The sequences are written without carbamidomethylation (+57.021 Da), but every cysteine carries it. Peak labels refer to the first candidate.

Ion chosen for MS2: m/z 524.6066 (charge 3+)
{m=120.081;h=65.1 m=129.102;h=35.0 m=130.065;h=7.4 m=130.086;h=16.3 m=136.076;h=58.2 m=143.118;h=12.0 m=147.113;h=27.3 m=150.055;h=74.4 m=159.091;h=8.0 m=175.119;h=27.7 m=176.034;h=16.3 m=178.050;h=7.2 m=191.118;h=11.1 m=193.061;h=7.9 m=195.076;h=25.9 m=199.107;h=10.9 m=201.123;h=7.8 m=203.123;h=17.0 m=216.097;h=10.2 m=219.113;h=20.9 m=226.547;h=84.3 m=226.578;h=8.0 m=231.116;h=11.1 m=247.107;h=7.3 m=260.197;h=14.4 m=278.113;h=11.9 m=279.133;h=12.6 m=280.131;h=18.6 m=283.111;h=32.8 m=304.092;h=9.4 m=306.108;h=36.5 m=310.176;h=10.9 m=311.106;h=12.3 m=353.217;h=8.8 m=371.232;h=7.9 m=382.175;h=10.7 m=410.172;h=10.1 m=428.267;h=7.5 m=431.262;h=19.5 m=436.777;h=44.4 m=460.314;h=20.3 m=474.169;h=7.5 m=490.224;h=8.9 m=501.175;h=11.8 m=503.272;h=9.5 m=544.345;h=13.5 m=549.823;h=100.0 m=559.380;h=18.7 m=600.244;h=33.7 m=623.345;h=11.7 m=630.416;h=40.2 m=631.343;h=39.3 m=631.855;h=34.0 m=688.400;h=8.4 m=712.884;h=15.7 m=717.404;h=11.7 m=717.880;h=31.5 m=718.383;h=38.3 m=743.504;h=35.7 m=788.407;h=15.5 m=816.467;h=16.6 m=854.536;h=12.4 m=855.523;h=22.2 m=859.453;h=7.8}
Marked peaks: 175.119 [y1]; 436.777 [y7^2+]; 549.823 [y9^2+]; 712.884 [y11^2+]; 311.106 [b2]; 474.169 [b3]; 855.523 [y7-17]; 428.267 [y7-17^2+]; 247.107 [b2-64]; 410.172 [b3-64]; 283.111 [a2]; 503.272 [precursor-64^3+]; 120.081 [immonium F]; 136.076 [immonium Y]
Leading candidate: M(ox)YYPEPFRLALR - 0.90
Modified residues: oxidation on M1
Formula: C74H110N18O18S
Monoisotopic mass: 1570.7966 Da
Precursor error: +0.9 ppm
Share of listed intensity explained: 30%
Cleavages seen: 5 of 11
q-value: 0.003
Protein match: ABC-type dipeptide transport system, periplasmic component (Ferpe_1837, H9UEE5)
Residues: 162-173
Taxon: Fervidobacterium pennivorans

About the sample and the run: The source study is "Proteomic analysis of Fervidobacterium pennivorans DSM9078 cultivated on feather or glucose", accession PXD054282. Species: Fervidobacterium pennivorans DSM 9078. Sample details: strain: DSM 9078; genome: CP003260. The digestion used trypsin. Analysis was carried out on Orbitrap Exploris 480.